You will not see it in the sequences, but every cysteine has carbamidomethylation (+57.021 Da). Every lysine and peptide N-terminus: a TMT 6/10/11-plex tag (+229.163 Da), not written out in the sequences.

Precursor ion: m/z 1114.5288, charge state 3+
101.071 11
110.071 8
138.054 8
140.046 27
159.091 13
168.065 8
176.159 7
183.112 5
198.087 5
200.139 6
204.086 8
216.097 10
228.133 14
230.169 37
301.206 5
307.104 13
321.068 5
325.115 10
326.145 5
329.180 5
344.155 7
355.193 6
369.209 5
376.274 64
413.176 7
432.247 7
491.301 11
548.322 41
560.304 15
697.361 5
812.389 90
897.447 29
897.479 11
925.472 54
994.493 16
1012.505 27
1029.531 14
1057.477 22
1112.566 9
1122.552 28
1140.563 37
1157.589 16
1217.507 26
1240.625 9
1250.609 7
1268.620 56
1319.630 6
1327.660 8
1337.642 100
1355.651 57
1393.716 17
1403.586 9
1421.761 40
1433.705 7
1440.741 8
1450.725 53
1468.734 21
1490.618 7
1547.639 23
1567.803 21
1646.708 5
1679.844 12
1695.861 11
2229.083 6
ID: AMQHDISQQSLVQVGSWCCGEYGDK (99%)
Molecular formula: C136[13C]8H223N37[15N]2O46S3
Theoretical neutral mass: 3340.5681 Da
Protein's organism: Nematostella vectensis
Precursor neutral mass: 3340.565 Da
Stretches of unproven order: G20-Y22
What each peak is: 376.274 = y1; 491.301 = y2; 548.322 = y3; 897.447 = y6; 1057.477 = y7; 1217.507 = y8; 1403.586 = y9; 1490.618 = y10; 1547.639 = y11; 1646.708 = y12; 301.206 = b1; 432.247 = b2; 560.304 = b3; 697.361 = b4; 812.389 = b5; 925.472 = b6; 1012.505 = b7; 1140.563 = b8; 1268.620 = b9; 1355.651 = b10; 1468.734 = b11; 1567.803 = b12; 1695.861 = b13; 994.493 = b7-H2O; 1122.552 = b8-H2O; 1250.609 = b9-H2O; 1337.642 = b10-H2O; 1450.725 = b11-H2O; 897.479 = a6; 1112.566 = a8; 1240.625 = a9; 1327.660 = a10; 1440.741 = a11; 198.087 = internal SQ-H2O; 200.139 = internal VQ-CO; 216.097 = internal SQ; 228.133 = internal VQ; 321.068 = internal CC; 326.145 = internal SQQ-H2O; 329.180 = internal ISQ; 344.155 = internal SQQ; 101.071 = Q immonium; 110.071 = H immonium; 159.091 = W immonium; 230.169 = intact tag

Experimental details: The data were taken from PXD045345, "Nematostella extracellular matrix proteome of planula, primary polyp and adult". Species of origin: Nematostella vectensis. Recorded for this sample: material: decellularized mesoglea (extracellular matrix). Peptides were produced with trypsin as the protease. The instrument was Q Exactive.